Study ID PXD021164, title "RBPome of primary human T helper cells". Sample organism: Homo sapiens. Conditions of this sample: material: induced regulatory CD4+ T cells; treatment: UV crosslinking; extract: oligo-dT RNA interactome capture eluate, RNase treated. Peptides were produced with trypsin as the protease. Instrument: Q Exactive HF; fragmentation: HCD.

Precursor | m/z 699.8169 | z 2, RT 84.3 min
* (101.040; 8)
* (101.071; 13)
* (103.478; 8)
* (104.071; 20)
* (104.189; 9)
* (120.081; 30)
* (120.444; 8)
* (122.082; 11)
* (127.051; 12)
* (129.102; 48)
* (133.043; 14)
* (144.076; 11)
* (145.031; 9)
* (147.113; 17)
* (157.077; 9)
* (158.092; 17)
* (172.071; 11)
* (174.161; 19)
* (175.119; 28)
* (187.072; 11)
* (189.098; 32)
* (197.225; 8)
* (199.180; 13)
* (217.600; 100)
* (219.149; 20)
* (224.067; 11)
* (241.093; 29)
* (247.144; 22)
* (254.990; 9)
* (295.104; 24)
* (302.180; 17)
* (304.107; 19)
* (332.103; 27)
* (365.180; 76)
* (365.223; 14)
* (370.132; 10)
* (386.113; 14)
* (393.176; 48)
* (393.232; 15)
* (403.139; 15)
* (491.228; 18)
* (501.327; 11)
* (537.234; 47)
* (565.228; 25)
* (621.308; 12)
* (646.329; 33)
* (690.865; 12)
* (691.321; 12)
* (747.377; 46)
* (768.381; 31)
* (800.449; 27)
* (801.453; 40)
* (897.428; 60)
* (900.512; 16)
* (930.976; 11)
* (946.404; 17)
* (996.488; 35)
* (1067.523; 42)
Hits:
1. [Carbamidomethyl]-NC[Carbamidomethyl]AVEFNFGQR: 0.80
Measured neutral mass: 1397.619 Da
Peak identities:
y7	897.428
y9	1067.523
y8	996.488
y6	768.381
imm F	120.081
y1	175.119
b2	332.103
a2	304.107
y1-NH3	158.092
b3	403.139
imm C(cam)	133.043
b3-NH3	386.113
imm Q	101.071
y5	621.308
b1	172.071
a1	144.076